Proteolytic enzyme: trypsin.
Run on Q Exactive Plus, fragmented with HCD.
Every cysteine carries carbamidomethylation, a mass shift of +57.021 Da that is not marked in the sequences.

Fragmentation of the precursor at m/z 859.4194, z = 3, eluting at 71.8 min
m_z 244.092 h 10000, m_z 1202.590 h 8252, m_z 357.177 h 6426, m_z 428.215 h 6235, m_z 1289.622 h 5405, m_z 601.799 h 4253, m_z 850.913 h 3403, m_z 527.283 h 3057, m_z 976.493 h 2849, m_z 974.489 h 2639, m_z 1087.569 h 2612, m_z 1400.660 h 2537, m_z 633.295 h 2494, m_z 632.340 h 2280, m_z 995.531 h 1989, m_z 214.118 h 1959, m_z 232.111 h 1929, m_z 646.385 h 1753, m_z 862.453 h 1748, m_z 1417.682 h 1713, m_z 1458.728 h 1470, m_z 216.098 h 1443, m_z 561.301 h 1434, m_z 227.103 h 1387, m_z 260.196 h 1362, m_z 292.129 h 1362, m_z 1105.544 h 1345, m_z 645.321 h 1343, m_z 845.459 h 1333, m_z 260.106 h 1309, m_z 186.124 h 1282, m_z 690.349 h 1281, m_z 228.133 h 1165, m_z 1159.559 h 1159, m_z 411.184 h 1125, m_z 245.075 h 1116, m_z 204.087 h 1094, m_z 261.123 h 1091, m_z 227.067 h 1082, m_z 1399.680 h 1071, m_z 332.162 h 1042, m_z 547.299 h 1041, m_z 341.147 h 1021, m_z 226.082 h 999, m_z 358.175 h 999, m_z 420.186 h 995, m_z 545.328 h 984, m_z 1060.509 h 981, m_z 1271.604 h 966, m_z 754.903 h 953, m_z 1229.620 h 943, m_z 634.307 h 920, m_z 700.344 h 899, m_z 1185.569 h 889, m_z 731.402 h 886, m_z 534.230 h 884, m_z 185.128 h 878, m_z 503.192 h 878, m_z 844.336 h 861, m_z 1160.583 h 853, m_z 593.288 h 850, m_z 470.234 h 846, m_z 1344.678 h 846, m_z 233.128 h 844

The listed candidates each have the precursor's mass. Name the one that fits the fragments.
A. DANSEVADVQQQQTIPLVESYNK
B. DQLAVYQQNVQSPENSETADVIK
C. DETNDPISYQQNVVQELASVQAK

B (DQLAVYQQNVQSPENSETADVIK). Matched b and y fragment ions: 0 for A, 17 for B and 2 for C.

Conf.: 0.99
Identified fragments: b2 (244.09), y11 (1202.59), b3 (357.18), b4 (428.22), y12 (1289.62), y11²⁺ (601.80), b5 (527.28), y9 (976.49), y13-NH3 (1400.66), int NV (214.12), y6 (646.39), y8 (862.45), y13 (1417.68), a2 (216.10), int PE (227.10), y2 (260.20), int YQ (292.13), y10 (1105.54), y12²⁺ (645.32), int NV-CO (186.12), b6 (690.35), int VQ (228.13), b4-NH3 (411.18), b2-NH3 (227.07), y13-H2O (1399.68), int PEN (341.15), b2-H2O (226.08), int YQQ (420.19), y5 (545.33), b9 (1060.51), y12-H2O (1271.60), y13-H2O²⁺ (700.34), y11-NH3 (1185.57), int YQQN (534.23), int LA (185.13), y11-NH3²⁺ (593.29), int QQNV (470.23)